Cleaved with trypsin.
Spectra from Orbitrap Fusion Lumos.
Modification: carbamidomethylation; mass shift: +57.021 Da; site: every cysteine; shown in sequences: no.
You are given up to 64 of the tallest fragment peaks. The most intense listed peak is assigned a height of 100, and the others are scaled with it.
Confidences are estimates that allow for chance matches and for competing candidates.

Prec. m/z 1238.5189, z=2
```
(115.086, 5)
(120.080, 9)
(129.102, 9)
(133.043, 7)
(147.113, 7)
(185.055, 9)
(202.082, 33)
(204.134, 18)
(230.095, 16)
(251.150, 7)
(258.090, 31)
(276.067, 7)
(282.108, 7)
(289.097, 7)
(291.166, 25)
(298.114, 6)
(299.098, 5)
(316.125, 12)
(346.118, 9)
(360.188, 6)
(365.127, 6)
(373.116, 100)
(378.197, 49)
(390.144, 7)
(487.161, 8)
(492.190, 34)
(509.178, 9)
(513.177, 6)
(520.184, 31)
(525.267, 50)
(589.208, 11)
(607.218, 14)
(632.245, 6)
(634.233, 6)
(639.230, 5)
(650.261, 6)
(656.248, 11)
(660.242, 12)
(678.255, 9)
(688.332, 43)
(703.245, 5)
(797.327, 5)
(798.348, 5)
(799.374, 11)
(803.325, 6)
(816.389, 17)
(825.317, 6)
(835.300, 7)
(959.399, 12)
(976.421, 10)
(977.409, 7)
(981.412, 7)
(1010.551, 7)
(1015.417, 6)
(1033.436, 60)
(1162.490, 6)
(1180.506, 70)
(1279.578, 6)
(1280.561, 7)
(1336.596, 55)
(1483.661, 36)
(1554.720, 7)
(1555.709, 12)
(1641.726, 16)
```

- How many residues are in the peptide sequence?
  Residues: 22.

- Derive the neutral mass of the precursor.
  Take the m/z, subtract 1.00728, multiply what remains by 2, and you get 2475.023 Da.

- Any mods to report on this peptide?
  No, nothing to report.

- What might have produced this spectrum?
  1. NSNPCDFSAFGVFGCQYFSSGK | 99%

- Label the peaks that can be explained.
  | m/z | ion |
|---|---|
| 120.080 | imm F |
| 129.102 | y1-H2O |
| 133.043 | imm C(cam) |
| 147.113 | y1 |
| 185.055 | b2-NH3 |
| 202.082 | b2 |
| 204.134 | y2 |
| 230.095 | PC-CO internal |
| 258.090 | PC internal |
| 276.067 | CD internal |
| 289.097 | CQ internal |
| 291.166 | y3 |
| 298.114 | b3-H2O |
| 299.098 | b3-NH3 |
| 316.125 | b3 |
| 346.118 | GCQ internal |
| 360.188 | y4-H2O |
| 365.127 | FGC internal |
| 373.116 | PCD internal |
| 378.197 | y4 |
| 487.161 | NPCD internal |
| 509.178 | GCQY internal |
| 520.184 | PCDF internal |
| 525.267 | y5 |
| 607.218 | PCDFS internal |
| 678.255 | PCDFSA internal |
| 688.332 | y6 |
| 816.389 | y7 |
| 835.300 | b7 |
| 959.399 | y8-NH3 |
| 976.421 | y8 |
| 1015.417 | y9-H2O |
| 1033.436 | y9 |
| 1162.490 | y10-H2O |
| 1180.506 | y10 |
| 1279.578 | y11 |
| 1336.596 | y12 |
| 1483.661 | y13 |
| 1554.720 | y14 |
| 1641.726 | y15 |

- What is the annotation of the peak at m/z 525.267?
  Peak at m/z 525.267, assigned y5: the last 5 residues (FSSGK), charge 1+.